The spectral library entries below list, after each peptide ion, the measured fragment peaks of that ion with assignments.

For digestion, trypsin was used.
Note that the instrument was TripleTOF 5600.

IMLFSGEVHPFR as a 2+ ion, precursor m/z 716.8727
169.133:2636
217.140:4082 [a2]
233.121:3718
245.133:5272 [b2]
272.124:2704
276.155:3440
279.123:3469
318.168:4120
344.172:3076
358.225:2599
359.182:3711
374.184:3542
402.238:3069
419.231:4461 [y3]
495.201:2805
502.241:4661
518.272:2474
538.260:3819 [y9^2+]
556.283:2427 [b10^2+]
583.295:2368
586.299:2340 [y10-NH3^2+]
623.287:2340
655.349:2636
656.292:3346
662.315:3170
680.350:3718
681.324:3342
698.355:6354
729.387:2599
784.423:3276 [y6]
841.432:6015 [y7]
875.444:3353
891.471:2427
911.413:2977
928.452:8315 [y8]
977.498:3549
1015.511:9999
1075.514:7497 [y9]
1171.594:2340 [y10-NH3]
1188.603:4548 [y10]
Conf.: 99%

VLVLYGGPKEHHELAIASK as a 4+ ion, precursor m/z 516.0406
110.072:1225 [imm H]
120.081:1618
129.102:1533 [y1-H2O]
136.076:2468 [imm Y]
185.164:5937 [a2]
199.179:1916
201.123:1622 [y4-NH3^2+]
213.161:4336 [b2]
227.176:3779
249.152:1222
266.117:9999
272.138:1650
290.172:1627 [y8^3+]
296.155:1477
305.179:1930 [y3]
340.259:1582
375.237:1231
456.226:1462
480.229:1971
498.230:3149
538.299:4216
540.286:1482
564.317:1445
578.324:1914
602.377:1443 [y6]
610.307:1594
731.428:1317 [y7]
769.373:1255
804.445:1288
868.470:1517
868.498:1703 [y8]
1032.516:1324
1147.589:1159
1359.706:1622
1473.779:3510 [y14]
1636.820:1896
1636.842:6225 [y15]
1749.933:2336 [y16]
1848.973:6035 [y17]
1962.091:1654 [y18]
Conf.: 99%

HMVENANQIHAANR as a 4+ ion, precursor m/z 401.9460
129.104:1261
132.083:1127
175.122:1232 [y1]
187.085:1127
246.123:3486
252.098:1099
269.107:2863 [b2]
274.119:3235
343.188:1049
350.165:3383 [b3-H2O]
360.198:1038 [y3]
368.177:3208 [b3]
392.722:2176
393.223:2403 [IHAA internal]
414.216:2068 [y4-NH3]
431.238:2710 [y4]
432.234:2088
486.270:3413
488.292:1118
489.288:1463
497.221:3449 [b4]
543.275:1300
546.295:1111
568.298:4621 [y5]
568.302:1301
573.271:1049
587.348:1313
588.333:1319
588.338:2539
604.346:1146
611.266:3027 [b5]
633.330:1716
681.379:3110 [y6]
703.408:1041
792.422:1636 [y7-NH3]
800.404:6327
911.437:2607
923.481:2983 [y8]
929.451:9999
1115.553:2138
Conf.: 99%